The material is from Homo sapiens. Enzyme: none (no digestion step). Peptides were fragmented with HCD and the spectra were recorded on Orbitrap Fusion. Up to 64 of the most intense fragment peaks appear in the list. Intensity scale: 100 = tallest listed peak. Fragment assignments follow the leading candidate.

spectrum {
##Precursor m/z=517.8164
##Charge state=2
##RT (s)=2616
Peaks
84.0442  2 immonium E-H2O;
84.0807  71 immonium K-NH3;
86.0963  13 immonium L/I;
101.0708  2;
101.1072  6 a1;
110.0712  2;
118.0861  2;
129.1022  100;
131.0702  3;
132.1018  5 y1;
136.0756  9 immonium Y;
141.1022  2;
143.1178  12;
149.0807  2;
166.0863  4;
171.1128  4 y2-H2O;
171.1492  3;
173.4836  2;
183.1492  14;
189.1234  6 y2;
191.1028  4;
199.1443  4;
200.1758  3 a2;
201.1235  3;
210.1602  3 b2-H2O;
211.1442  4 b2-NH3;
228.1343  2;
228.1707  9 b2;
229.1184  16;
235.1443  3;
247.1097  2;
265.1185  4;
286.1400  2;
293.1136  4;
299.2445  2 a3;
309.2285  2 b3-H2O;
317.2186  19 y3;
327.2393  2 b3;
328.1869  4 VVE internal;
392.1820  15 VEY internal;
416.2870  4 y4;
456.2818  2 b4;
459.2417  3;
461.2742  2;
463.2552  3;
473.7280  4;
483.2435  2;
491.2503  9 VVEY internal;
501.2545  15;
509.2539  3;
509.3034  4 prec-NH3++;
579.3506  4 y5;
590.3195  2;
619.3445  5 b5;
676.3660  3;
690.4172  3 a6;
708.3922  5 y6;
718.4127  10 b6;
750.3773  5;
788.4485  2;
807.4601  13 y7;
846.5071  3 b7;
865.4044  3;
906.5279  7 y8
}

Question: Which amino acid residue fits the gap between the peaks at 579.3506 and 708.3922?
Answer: The gap comes to 129.0416. The residue that fits is glutamate (E), residue mass 129.0426.

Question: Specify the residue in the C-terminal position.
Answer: Leucine or isoleucine, i.e. L/I.

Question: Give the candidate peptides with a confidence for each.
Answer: KVVEYVKGL, firm, 99%

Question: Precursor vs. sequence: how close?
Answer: The expected m/z is 517.8159, making the error +1.0 ppm.